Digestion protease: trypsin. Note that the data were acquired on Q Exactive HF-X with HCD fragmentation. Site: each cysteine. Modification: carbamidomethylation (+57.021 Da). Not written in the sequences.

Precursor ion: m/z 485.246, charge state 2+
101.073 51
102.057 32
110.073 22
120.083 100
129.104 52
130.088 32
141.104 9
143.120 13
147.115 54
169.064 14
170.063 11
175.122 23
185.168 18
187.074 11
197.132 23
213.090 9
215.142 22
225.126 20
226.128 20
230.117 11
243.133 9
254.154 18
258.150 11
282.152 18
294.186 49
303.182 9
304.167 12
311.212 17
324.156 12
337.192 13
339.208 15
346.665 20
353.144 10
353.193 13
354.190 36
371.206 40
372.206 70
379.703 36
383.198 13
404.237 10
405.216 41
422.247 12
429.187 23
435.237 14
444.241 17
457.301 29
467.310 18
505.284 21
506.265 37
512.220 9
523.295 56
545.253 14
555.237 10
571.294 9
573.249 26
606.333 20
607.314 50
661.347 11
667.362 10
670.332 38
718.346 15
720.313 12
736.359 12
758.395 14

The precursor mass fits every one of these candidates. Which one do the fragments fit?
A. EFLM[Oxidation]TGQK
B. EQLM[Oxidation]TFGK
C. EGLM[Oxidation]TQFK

Selected: C, EGLM[Oxidation]TQFK. Matched b and y fragment ions: 1 for A, 1 for B and 6 for C.

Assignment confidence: 99%
Identified fragments: 101.073 is Imm-Q, 102.057 is a1, 120.083 is Imm-F, 129.104 is y1-18, 130.088 is y1-17, 147.115 is y1, 169.064 is b2-18, 187.074 is b2, 282.152 is b3-18, 294.186 is y2, 383.198 is b4-64, 404.237 is y3-18, 405.216 is y3-17, 422.247 is y3, 429.187 is b4-18, 505.284 is y4-18, 506.265 is y4-17, 523.295 is y4, 606.333 is y5-64, 670.332 is y5